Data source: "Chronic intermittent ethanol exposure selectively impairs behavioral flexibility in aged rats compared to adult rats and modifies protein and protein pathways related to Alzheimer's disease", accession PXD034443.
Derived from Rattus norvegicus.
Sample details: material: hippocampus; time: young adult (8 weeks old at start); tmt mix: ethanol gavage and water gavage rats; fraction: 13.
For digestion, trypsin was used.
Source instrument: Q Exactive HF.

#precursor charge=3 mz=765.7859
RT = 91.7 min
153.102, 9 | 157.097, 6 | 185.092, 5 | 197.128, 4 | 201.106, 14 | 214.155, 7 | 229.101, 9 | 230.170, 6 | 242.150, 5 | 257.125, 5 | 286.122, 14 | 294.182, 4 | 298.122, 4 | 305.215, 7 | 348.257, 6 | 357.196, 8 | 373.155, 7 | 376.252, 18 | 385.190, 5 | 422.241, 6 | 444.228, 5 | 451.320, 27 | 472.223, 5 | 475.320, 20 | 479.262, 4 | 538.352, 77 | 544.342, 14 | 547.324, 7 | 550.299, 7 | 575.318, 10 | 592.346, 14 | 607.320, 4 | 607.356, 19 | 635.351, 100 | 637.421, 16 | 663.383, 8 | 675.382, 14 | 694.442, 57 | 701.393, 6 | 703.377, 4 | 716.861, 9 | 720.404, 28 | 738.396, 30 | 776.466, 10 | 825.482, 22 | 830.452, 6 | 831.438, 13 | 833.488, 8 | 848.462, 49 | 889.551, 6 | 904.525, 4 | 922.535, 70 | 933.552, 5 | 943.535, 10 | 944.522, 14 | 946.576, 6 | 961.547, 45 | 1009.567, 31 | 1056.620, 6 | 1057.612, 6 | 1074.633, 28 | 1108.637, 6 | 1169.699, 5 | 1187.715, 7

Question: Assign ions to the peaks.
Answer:
| m/z | ion |
|---|---|
| 451.320 | y1 |
| 538.352 | y2 |
| 637.421 | y3 |
| 694.442 | y4 |
| 825.482 | y5 |
| 922.535 | y6 |
| 1009.567 | y7 |
| 1108.637 | y8 |
| 242.150 | b2 |
| 592.346 | b6 |
| 720.404 | b7 |
| 848.462 | b8 |
| 961.547 | b9 |
| 1074.633 | b10 |
| 1187.715 | b11 |
| 904.525 | y6-H2O |
| 575.318 | b6-NH3 |
| 703.377 | b7-NH3 |
| 830.452 | b8-H2O |
| 831.438 | b8-NH3 |
| 943.535 | b9-H2O |
| 944.522 | b9-NH3 |
| 1056.620 | b10-H2O |
| 1057.612 | b10-NH3 |
| 1169.699 | b11-H2O |
| 214.155 | a2 |
| 933.552 | a9 |
| 157.097 | internal-GV |
| 185.092 | internal-SP |
| 197.128 | internal-PV |
| 201.106 | internal-PM-CO |
| 229.101 | internal-PM |
| 257.125 | internal-QQ |
| 286.122 | internal-PMG |
| 294.182 | internal-PPV |
| 373.155 | internal-SPMG |
| 385.190 | internal-PMGV |
| 422.241 | internal-PPVQ |
| 472.223 | internal-PMGVS |
| 550.299 | internal-PPVQQ |
| 663.383 | internal-PPVQQI |
| 305.215 | whole tag |

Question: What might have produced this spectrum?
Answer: QLGPPVQQIILVSPMGVSK[TMTpro] (99%)

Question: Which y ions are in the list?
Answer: y1, y2, y3, y4, y5, y6, y7 and y8.